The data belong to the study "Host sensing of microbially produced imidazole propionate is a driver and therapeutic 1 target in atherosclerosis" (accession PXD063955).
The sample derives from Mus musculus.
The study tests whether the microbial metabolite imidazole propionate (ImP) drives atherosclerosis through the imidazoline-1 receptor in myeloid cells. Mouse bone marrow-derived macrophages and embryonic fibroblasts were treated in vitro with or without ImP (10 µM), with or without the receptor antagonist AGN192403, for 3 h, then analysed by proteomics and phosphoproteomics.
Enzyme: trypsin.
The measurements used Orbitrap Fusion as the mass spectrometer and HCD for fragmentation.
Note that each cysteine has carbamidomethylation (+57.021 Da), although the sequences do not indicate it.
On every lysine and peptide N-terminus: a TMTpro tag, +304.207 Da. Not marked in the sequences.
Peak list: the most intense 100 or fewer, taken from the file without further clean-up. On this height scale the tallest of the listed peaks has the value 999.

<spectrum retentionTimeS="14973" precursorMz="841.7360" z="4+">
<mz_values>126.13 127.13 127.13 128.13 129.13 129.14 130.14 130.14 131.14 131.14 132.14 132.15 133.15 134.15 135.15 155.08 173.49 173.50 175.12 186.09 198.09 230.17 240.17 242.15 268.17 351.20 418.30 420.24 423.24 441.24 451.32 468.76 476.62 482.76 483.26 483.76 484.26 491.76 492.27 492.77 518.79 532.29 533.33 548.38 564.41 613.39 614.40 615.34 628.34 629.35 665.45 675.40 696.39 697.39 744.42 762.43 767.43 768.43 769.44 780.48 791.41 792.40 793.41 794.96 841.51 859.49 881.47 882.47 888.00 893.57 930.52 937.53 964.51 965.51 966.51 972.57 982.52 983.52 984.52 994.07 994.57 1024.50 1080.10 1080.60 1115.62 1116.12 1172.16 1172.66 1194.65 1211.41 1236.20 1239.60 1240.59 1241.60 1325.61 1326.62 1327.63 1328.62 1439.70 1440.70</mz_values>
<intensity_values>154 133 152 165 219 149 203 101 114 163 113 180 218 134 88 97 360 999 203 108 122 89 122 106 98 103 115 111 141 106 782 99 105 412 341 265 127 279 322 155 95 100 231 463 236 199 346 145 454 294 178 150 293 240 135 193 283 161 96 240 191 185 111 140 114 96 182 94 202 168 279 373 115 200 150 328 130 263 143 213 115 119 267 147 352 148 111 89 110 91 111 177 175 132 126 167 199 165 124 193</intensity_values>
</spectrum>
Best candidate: LQESPAPEKGEVLGDALQLDTLK
Est. probability: 0.99
Theoretical neutral mass: 3362.9119 Da
Matched intensity: 37%
Bonds covered: 17 of 22
Precursor neutral mass: 3362.915 Da
Residues whose order the peaks leave open: Q2-E3, P7-K9, G10-E11, G14-D15
Fragment ions: tag reporter at 126.13; tag reporter at 127.13; tag reporter at 127.13; tag reporter at 128.13; tag reporter at 129.13; tag reporter at 129.14; tag reporter at 130.14; tag reporter at 130.14; tag reporter at 131.14; tag reporter at 131.14; tag reporter at 132.14; tag reporter at 132.15; tag reporter at 133.15; tag reporter at 134.15; tag reporter at 135.15; b1 at 418.30; y1 at 451.32; y2 at 564.41; y3 at 665.45; b3 at 675.40; b4-18 at 744.42; b4 at 762.43; y4 at 780.48; b9(2+) at 794.96; b5 at 859.49; b11(2+) at 888.00; y5 at 893.57; b6 at 930.52; b12(2+) at 937.53; b13(2+) at 994.07; b13(2+) iso1 at 994.57; b15(2+) at 1080.10; b15(2+) iso1 at 1080.60; b16(2+) at 1115.62; b16(2+) iso1 at 1116.12; b17(2+) at 1172.16; b17(2+) iso1 at 1172.66; b18(2+) at 1236.20
Further peaks fit a co-eluting peptide: DLYANTVLSGGTTMYPGIADR (3+), giving y1 at 175.12; b2 at 533.33; y6 at 628.34; b3 at 696.39; b4 at 767.43; y7 at 791.41; b5 at 881.47; b6 at 982.52; y13 at 1325.61